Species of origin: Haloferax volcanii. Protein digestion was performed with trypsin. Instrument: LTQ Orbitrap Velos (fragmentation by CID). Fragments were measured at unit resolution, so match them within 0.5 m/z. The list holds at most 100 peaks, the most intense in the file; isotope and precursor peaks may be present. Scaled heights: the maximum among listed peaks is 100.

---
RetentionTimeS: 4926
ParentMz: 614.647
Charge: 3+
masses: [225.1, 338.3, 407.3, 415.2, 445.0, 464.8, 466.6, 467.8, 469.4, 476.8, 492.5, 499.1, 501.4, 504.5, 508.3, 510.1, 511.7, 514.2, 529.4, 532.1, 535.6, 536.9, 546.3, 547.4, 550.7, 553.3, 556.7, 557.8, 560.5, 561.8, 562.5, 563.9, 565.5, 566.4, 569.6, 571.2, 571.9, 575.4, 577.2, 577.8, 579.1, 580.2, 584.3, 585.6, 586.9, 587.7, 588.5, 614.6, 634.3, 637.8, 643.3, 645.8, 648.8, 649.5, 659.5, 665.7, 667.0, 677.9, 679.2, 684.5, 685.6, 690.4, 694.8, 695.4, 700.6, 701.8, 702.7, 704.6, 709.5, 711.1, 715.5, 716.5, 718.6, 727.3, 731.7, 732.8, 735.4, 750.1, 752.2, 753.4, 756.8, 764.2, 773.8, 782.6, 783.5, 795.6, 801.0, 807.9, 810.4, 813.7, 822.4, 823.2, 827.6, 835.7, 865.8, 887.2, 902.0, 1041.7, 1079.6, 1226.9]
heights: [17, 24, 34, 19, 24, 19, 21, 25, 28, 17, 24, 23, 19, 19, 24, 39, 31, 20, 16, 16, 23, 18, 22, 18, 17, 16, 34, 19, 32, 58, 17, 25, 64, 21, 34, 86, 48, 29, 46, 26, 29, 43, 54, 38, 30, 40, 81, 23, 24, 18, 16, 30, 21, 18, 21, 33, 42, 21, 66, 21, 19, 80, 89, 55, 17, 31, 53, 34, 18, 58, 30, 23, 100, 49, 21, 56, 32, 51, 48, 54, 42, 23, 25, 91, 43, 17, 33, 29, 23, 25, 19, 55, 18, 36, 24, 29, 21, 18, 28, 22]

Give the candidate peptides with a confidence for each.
{"SHLHEQGRDDLFKFL": "95%"}

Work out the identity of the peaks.
407.3 y3, 782.6 y6, 684.5 y11^2, 225.1 b2, 338.3 b3, 588.5 b10^2, 718.6 b12^2, 571.2 b14^3, 649.5 y5-H2O, 715.5 b6-NH3, 783.5 y6 13C

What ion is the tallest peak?
The annotation at m/z 718.6 is b12^2, which stands for the first 12 residues (SHLHEQGRDDLF), charge 2+.

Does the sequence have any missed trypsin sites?
Yes; the enzyme missed 2, after R8 and K13.

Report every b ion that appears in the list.
b2, b3, b10, b12 and b14.

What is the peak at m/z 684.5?
The ion y11^2 gives the peak at m/z 684.5; it corresponds to the last 11 residues (EQGRDDLFKFL), charge 2+.